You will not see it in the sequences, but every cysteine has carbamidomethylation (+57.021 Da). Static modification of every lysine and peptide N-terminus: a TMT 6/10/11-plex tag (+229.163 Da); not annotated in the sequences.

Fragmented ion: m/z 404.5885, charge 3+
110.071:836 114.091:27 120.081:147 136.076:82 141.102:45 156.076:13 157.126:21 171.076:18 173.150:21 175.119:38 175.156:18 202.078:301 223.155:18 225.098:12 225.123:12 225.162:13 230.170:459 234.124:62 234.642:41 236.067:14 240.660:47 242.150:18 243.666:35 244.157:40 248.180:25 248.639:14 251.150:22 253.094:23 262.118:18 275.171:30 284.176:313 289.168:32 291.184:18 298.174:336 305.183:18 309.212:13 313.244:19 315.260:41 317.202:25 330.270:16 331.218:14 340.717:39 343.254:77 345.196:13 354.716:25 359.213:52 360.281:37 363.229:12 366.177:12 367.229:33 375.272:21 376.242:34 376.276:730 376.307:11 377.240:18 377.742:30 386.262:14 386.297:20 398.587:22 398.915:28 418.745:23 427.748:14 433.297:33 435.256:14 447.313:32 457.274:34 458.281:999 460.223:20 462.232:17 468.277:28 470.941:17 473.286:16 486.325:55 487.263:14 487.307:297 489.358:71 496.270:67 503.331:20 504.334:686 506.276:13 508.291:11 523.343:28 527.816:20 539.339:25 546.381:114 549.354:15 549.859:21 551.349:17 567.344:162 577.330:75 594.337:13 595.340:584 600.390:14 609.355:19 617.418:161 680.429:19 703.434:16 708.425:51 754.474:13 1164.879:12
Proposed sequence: EHVIAGK
Certainty: 98%
Lower-ranked matches: nothing close
Modified residues: only the fixed ones; Elemental formula: C49[13C]8H96N12[15N]2O14; Calculated mass: 1210.7440 Da; Backbone bonds with an ion: 6 of 6; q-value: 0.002; Neutral mass: 1210.744 Da; Peptide ends: one end was not made by the enzyme
Interpreted peaks: 110.071 -> imm(H) | 230.170 -> whole tag | 242.150 -> int. IAG | 244.157 -> y3-NH3^2 | 248.639 -> b2^2 | 289.168 -> b3-H2O^2 | 298.174 -> b3^2 | 309.212 -> y4^2 | 331.218 -> a1 | 354.716 -> b4^2 | 359.213 -> b1 | 376.276 -> y1 | 398.587 -> p-H2O^3 | 398.915 -> p-NH3^3 | 418.745 -> b6^2 | 433.297 -> y2 | 468.277 -> a2 | 486.325 -> y3-H2O | 487.307 -> y3-NH3 | 496.270 -> b2 | 504.334 -> y3 | 567.344 -> a3 | 577.330 -> b3-H2O | 595.340 -> b3 | 600.390 -> y4-NH3 | 617.418 -> y4 | 680.429 -> a4 | 708.425 -> b4

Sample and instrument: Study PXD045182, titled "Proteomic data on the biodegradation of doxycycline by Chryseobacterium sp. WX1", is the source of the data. Biological source: Chryseobacterium sp. P567. The sample: strain: WX1; material: cells; time: 24 h; medium: doxycycline degradation medium. Proteolysis was carried out with trypsin. Recorded with HCD fragmentation (instrument: Orbitrap Exploris 480).